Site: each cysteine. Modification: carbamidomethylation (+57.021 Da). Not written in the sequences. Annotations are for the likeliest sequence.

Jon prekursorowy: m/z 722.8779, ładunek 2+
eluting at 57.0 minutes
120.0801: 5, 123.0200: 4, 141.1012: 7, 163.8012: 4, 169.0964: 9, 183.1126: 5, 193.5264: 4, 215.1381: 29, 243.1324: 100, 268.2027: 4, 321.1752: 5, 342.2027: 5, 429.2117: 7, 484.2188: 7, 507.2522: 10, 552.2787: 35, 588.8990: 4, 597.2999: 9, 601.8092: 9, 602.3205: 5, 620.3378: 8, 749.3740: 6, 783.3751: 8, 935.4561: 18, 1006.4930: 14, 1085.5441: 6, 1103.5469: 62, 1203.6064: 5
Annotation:
m/z 141.10: internal PA-CO
m/z 169.10: internal PA
m/z 215.14: a2
m/z 243.13: b2
m/z 321.18: y3
m/z 342.20: b3
m/z 429.21: internal WEL
m/z 484.22: internal PAWE
m/z 507.25: y4
m/z 552.28: y9²⁺
m/z 597.30: internal PAWEL
m/z 601.81: y10²⁺
m/z 602.32: y5-H2O
m/z 620.34: y5
m/z 749.37: y6
m/z 783.38: internal PAWELW
m/z 935.46: y7
m/z 1006.49: y8
m/z 1085.54: y9-H2O
m/z 1103.55: y9
Proposed sequence: LEVPAWELWSSK
Est. probability: 0.99
Bonds covered: 8 of 11 | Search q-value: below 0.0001 | Organism: Caenorhabditis elegans | Neutral mass: 1443.741 Da | Residues whose order the peaks leave open: L1-E2, S10-K12

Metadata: The sample was obtained from Caenorhabditis elegans. The sample: material: embryos; treatment: heat stress (26 °C); extract: GFP-Trap immunoprecipitation. Enzymatic digestion was performed using trypsin. MS2 spectra: HCD, acquired on Orbitrap Exploris 480.